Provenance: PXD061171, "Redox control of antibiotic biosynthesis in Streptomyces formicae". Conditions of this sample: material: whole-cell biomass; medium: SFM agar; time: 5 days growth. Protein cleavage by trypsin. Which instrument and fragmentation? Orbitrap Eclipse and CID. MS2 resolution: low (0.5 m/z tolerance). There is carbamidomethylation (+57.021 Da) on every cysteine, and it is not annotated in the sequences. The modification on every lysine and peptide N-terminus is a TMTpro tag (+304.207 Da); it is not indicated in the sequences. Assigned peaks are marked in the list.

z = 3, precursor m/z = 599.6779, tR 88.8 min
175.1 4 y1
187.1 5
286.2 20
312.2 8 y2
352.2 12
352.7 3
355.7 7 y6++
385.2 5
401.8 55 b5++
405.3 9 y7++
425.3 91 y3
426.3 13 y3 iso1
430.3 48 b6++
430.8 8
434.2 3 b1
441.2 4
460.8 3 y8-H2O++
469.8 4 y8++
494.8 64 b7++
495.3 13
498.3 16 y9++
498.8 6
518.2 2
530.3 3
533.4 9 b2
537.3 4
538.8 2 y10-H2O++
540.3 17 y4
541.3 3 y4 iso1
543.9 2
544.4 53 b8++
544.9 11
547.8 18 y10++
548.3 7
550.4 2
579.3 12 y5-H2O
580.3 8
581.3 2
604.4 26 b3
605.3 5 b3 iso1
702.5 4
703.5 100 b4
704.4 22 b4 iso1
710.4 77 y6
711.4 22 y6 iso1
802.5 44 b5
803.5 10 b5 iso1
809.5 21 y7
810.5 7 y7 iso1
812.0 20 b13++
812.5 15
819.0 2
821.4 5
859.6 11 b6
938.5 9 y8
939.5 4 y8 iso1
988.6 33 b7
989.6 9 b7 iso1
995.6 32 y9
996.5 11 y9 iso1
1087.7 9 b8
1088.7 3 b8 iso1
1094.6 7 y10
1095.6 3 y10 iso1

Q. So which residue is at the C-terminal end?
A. It is arginine (R).

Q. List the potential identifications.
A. EVAVVGEVLGDLHR
Confidence in the match: very high
Lower-ranked matches: -

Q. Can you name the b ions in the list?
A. b1, b2, b3, b4, b5, b6, b7, b8 and b13.

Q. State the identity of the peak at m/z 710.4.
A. You are looking at y6 at m/z 710.4, which corresponds to the last 6 residues (LGDLHR), charge 1+.

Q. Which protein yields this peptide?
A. Thymidylate kinase (KY5_5111, A0A291QEJ7), residues 605 to 618.